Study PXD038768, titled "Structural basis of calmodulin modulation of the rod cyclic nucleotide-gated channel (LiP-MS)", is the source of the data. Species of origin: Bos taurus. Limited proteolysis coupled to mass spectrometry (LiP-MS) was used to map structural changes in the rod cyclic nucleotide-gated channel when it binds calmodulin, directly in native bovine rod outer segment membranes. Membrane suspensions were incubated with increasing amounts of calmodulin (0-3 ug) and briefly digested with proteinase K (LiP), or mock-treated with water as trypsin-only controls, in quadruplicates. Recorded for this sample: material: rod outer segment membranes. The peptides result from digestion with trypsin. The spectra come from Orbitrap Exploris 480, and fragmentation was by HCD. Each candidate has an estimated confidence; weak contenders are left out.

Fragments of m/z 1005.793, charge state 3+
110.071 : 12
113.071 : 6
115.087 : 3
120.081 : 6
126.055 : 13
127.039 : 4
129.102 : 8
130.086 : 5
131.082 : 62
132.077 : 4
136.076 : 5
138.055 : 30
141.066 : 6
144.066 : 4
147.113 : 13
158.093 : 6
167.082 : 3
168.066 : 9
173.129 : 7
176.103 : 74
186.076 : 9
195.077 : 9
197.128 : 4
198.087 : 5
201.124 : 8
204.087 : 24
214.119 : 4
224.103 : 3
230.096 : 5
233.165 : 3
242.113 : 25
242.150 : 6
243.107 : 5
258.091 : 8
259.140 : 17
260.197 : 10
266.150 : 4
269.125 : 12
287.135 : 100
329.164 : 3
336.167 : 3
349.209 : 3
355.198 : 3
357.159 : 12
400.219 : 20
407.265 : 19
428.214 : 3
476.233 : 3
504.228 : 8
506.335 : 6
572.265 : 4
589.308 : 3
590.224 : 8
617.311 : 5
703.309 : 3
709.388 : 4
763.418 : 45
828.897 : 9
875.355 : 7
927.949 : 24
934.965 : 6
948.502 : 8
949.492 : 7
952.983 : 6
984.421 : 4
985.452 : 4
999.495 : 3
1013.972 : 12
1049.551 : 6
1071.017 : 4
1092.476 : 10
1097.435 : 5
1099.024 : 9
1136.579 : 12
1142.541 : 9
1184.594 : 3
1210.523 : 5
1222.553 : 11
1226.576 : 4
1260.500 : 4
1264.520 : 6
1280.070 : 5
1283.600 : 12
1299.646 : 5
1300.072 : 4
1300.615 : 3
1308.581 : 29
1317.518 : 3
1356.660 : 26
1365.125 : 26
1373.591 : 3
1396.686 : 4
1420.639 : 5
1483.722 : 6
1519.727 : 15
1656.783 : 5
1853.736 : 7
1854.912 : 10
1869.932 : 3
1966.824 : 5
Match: (+57.02)-TQLGDC(+57.02)SGIGDPTHYGYSTGQPC(+57.02)VFIK
Match probability: 0.70
Also possible: something else (confidence 0.30)
Annotated peaks: 110.07 H immonium | 120.08 F immonium | 129.10 y_1-H2O | 130.09 y_1-NH3 | 131.08 a_1 | 136.08 Y immonium | 147.11 y_1 | 230.10 int. PC(+57.02)-CO | 242.15 int. QL | 258.09 int. PC(+57.02) | 259.14 a_2 | 260.20 y_2 | 269.13 b_2-H2O | 287.14 b_2 | 336.17 int. PTH | 357.16 int. PC(+57.02)V | 400.22 b_3 | 407.27 y_3 | 504.23 int. PC(+57.02)VF | 506.34 y_4 | 572.27 b_5 | 617.31 int. PC(+57.02)VFI | 763.42 y_6 | 828.90 y_14++ | 927.95 y_16++ | 948.50 y_8 | 985.45 y_17++ | 1013.97 y_18++ | 1049.55 y_9 | 1099.02 y_20++ | 1136.58 y_10 | 1142.54 y_21++ | 1222.55 y_22++ | 1280.07 y_23++ | 1299.65 y_11 | 1300.07 y_24-NH3++ | 1308.58 y_24++ | 1356.66 y_12 | 1365.13 y_25++ | 1420.64 y_26-NH3++ | 1519.73 y_13 | 1656.78 y_14 | 1966.82 b_18